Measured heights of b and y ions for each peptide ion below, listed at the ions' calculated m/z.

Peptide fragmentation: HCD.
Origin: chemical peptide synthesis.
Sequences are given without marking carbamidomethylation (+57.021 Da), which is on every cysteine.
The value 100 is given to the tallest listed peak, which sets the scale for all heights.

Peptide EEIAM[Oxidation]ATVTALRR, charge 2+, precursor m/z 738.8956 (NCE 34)
> 175.12=70 <y1>
> 259.09=100 <b2>
> 331.22=4 <y2>
> 358.23=6 <y6^2>
> 372.18=32 <b3>
> 408.76=7 <y7^2>
> 443.21=16 <b4>
> 444.27=11 <y8^2>
> 515.34=7 <y4>
> 517.79=4 <y9^2>
> 553.31=10 <y10^2>
> 590.25=3 <b5>
> 609.85=19 <y11^2>
> 616.39=14 <y5>
> 661.29=2 <b6>
> 674.37=10 <y12^2>
> 715.46=11 <y6>
> 816.51=13 <y7>
> 887.54=15 <y8>
> 1034.58=4 <y9>
> 1105.61=4 <y10>
> 1302.67=4 <b12>

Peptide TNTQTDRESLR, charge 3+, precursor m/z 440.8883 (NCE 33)
> 175.12=38 <y1>
> 216.10=18 <b2>
> 288.20=4 <y2>
> 317.15=2 <b3>
> 330.69=26 <y5^2>
> 375.24=10 <y3>
> 388.21=8 <y6^2>
> 438.73=40 <y7^2>
> 502.76=32 <y8^2>
> 504.28=9 <y4>
> 553.28=100 <y9^2>
> 610.30=44 <y10^2>

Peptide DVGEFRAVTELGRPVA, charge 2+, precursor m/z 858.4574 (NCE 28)
> 215.10=2 <b2>
> 272.12=1 <b3>
> 286.18=9 <y3>
> 401.17=1 <b4>
> 442.28=1 <y4>
> 499.30=2 <y5>
> 584.84=1 <y11^2>
> 612.38=11 <y6>
> 658.38=30 <y12^2>
> 704.34=3 <b6>
> 715.87=41 <b13^2>
> 741.43=2 <y7>
> 751.41=4 <y14^2>
> 764.40=1 <b14^2>
> 800.94=100 <y15^2>
> 813.93=11 <b15^2>
> 842.47=4 <y8>
> 874.44=2 <b8>
> 941.54=2 <y9>
> 975.49=1 <b9>
> 1012.58=5 <y10>
> 1104.53=7 <b10>
> 1217.62=1 <b11>
> 1274.64=1 <b12>

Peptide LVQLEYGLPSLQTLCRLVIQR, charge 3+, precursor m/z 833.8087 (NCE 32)
> 175.12=35 <y1>
> 213.16=23 <b2>
> 341.22=41 <b3>
> 416.26=8 <y3>
> 583.34=5 <b5>
> 792.46=100 <y13^2>
> 849.00=12 <y14^2>
> 877.51=82 <y15^2>
> 959.04=96 <y16^2>
> 1023.56=73 <y17^2>
> 1080.10=47 <y18^2>
> 1144.13=12 <y19^2>

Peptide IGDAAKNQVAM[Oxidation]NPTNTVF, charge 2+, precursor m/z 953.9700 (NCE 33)
> 166.09=14 <y1>
> 171.11=39 <b2>
> 265.15=27 <y2>
> 286.14=71 <b3>
> 357.18=38 <b4>
> 428.21=59 <b5>
> 449.24=5 <b9^2>
> 484.76=9 <b10^2>
> 556.31=41 <b6>
> 558.28=18 <b11^2>
> 581.29=6 <y5>
> 615.30=25 <b12^2>
> 663.83=4 <b13^2>
> 670.35=46 <b7>
> 678.35=36 <y6>
> 714.35=7 <b14^2>
> 771.37=6 <b15^2>
> 792.39=7 <y7>
> 798.41=62 <b8>
> 821.90=13 <b16^2>
> 897.48=100 <b9>
> 968.52=43 <b10>
> 1010.46=3 <y9>
> 1115.55=29 <b11>
> 1229.59=73 <b12>
> 1427.69=7 <b14>
> 1479.73=3 <y13>
> 1541.74=3 <b15>